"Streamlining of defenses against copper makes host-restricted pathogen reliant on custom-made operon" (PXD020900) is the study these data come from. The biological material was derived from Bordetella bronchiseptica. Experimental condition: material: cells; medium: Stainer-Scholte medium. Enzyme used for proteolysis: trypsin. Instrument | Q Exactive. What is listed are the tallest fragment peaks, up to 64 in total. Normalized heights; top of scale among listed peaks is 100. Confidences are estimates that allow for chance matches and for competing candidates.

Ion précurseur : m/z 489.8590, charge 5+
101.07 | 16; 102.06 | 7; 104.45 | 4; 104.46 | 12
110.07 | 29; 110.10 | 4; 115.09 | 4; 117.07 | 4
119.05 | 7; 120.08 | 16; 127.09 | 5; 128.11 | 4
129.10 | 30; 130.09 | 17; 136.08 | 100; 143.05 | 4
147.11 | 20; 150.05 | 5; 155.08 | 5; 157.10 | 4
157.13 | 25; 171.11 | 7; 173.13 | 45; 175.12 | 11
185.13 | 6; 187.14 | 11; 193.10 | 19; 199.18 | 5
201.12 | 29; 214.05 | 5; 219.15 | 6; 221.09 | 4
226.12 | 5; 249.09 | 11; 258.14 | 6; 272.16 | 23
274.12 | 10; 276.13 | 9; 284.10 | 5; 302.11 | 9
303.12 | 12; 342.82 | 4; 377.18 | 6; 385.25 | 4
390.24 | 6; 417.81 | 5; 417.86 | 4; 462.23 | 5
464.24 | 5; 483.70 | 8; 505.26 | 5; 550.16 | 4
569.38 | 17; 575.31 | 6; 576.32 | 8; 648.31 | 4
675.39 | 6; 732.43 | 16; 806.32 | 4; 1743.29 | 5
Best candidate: TVAIIGYGSQGHAHALNLHDSGVK
Chance of being right: 0.90
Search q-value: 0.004
Protein match: Ketol-acid reductoisomerase (NADP(+)) (ilvC, Q7WCP6)
Location: 18-41
Order taken from the database: T1-V2, I5-H19, S21-V23
Matched peaks: 101.07 = Q immonium, 110.07 = H immonium, 129.10 = y1-H2O, 130.09 = y1-NH3, 136.08 = Y immonium, 147.11 = y1, 157.10 = int. GV, 157.13 = int. AI-CO, 171.11 = int. VA, 173.13 = a2, 185.13 = int. AI, 193.10 = int. GY-CO, 201.12 = b2, 221.09 = int. GY, 272.16 = b3, 385.25 = b4, 390.24 = y4, 505.26 = y5